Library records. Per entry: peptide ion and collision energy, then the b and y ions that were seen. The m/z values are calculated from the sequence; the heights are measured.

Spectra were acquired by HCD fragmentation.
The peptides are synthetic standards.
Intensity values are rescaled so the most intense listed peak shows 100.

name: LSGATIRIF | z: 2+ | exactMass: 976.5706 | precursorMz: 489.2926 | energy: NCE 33
| m/z (Th) | abundance | label |
| --- | --- | --- |
| 777.4617 | 100 | y7 |
| 864.4938 | 93 | y8 |
| 649.4032 | 36 | y5 |
| 201.1234 | 21 | b2 |
| 699.4148 | 19 | b7 |
| 548.3555 | 13 | y4 |
| 720.4403 | 13 | y6 |
| 435.2714 | 9 | y3 |
| 166.0863 | 7 | y1 |
| 258.1448 | 7 | b3 |
| 812.4988 | 4 | b8 |
| 279.1703 | 3 | y2 |
| 329.1819 | 2 | b4 |
| 325.2052 | 1 | y5²⁺ |
//

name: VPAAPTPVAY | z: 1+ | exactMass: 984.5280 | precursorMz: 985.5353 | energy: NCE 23
| m/z (Th) | abundance | label |
| --- | --- | --- |
| 647.3399 | 100 | y6 |
| 537.3031 | 69 | b6 |
| 804.4614 | 58 | b9 |
| 733.4243 | 43 | b8 |
| 718.3770 | 33 | y7 |
| 449.2395 | 31 | y4 |
| 886.4669 | 17 | y9 |
| 789.4141 | 10 | y8 |
| 339.2027 | 9 | b4 |
| 436.2554 | 4 | b5 |
| 634.3559 | 4 | b7 |
| 268.1656 | 3 | b3 |
| 197.1284 | 2 | b2 |
| 550.2871 | 2 | y5 |
//

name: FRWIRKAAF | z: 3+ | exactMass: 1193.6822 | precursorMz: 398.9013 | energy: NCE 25
| m/z (Th) | abundance | label |
| --- | --- | --- |
| 515.3089 | 100 | b8²⁺ |
| 524.3141 | 72 | y8²⁺ |
| 166.0863 | 53 | y1 |
| 479.7903 | 21 | b7²⁺ |
| 444.2718 | 8 | b6²⁺ |
| 237.1234 | 4 | y2 |
| 380.2243 | 2 | b5²⁺ |
| 446.2636 | 2 | y7²⁺ |
| 304.1768 | 1 | b2 |
//

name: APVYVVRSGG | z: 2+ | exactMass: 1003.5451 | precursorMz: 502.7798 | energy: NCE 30
| m/z (Th) | abundance | label |
| --- | --- | --- |
| 737.3940 | 100 | y7 |
| 836.4625 | 48 | y8 |
| 467.2613 | 47 | y9²⁺ |
| 574.3307 | 38 | y6 |
| 169.0972 | 37 | b2 |
| 475.2623 | 24 | y5 |
| 268.1656 | 18 | b3 |
| 431.2289 | 7 | b4 |
| 376.1939 | 6 | y4 |
| 933.5153 | 4 | y9 |
| 530.2973 | 3 | b5 |
| 369.2007 | 2 | y7²⁺ |
| 393.2371 | 2 | b7²⁺ |
//

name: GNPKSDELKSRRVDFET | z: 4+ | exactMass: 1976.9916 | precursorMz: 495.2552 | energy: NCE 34
| m/z (Th) | abundance | label |
| --- | --- | --- |
| 791.3970 | 100 | y13²⁺ |
| 120.0655 | 69 | y1 |
| 602.9830 | 67 | y15³⁺ |
| 855.4445 | 50 | y14²⁺ |
| 172.0717 | 44 | b2 |
| 690.3675 | 21 | y11²⁺ |
| 569.3042 | 20 | y9²⁺ |
| 620.3184 | 14 | b16³⁺ |
| 625.8462 | 13 | y10²⁺ |
| 570.6321 | 12 | y14³⁺ |
| 528.2814 | 11 | b14³⁺ |
| 747.8810 | 9 | y12²⁺ |
| 505.2567 | 5 | y8²⁺ |
| 728.3210 | 5 | b7 |
| 599.2784 | 4 | b6 |
| 577.3042 | 3 | b15³⁺ |
| 269.1244 | 2 | b3 |
| 461.7407 | 2 | y7²⁺ |
| 527.9338 | 2 | y13³⁺ |
//

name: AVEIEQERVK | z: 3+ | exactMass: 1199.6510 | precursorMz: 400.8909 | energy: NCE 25
| m/z (Th) | abundance | label |
| --- | --- | --- |
| 515.7800 | 100 | y8²⁺ |
| 451.2587 | 30 | y7²⁺ |
| 171.1128 | 28 | b2 |
| 565.3142 | 15 | y9²⁺ |
| 788.4261 | 15 | y6 |
| 394.7167 | 14 | y6²⁺ |
| 659.3835 | 9 | y5 |
| 402.2823 | 6 | y3 |
| 531.3250 | 6 | y4 |
| 147.1128 | 5 | y1 |
| 330.1954 | 5 | y5²⁺ |
| 246.1812 | 2 | y2 |
| 300.1554 | 2 | b3 |
| 901.5101 | 1 | y7 |
//